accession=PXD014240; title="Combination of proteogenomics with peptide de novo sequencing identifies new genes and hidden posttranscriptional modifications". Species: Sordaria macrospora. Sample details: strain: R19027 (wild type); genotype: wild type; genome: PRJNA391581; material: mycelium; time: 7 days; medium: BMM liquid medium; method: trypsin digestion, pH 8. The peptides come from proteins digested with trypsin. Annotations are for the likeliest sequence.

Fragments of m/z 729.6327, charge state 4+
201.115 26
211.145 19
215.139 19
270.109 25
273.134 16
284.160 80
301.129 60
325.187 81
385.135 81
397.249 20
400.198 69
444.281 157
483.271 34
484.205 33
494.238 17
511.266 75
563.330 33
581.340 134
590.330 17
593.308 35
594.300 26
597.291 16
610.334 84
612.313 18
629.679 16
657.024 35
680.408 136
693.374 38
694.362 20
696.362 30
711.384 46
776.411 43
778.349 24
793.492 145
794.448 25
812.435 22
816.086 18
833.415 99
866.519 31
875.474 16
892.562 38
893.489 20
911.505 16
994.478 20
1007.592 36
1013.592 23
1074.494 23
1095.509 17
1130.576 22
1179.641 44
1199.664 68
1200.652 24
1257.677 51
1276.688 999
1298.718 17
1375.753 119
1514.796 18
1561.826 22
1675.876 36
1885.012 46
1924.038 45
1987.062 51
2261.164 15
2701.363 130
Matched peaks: [(866.519, "y8"), (1013.592, "y9"), (1298.718, "y12"), (1514.796, "y14"), (1924.038, "y19"), (2261.164, "y22"), (2701.363, "y28"), (215.139, "b2")]
Sequences that fit: {"TIGGAAPSHAEPGAALSEVGEFGHIVLATR": 0.90}
Calculated monoisotopic mass: 2914.4937 Da
Precursor error: +2.7 ppm
Intensity explained: 8%
Bond coverage: 7 of 29
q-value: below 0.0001
Measured neutral mass: 2914.502 Da
Residues the ladder does not order: T1-I2, G3-S8, H9-E11, P12-L16, S17-E18, V19-E21, G23-R30
Likely interfering peptide: VTTPINWVPGDDVIVHPSIK (3+), giving y4 444.281, y5 581.340, y6 680.408, y7 793.492, y8 892.562, y9 1007.592, y11 1179.641, y12 1276.688, y13 1375.753, y14 1561.826, y15 1675.876, y18 1987.062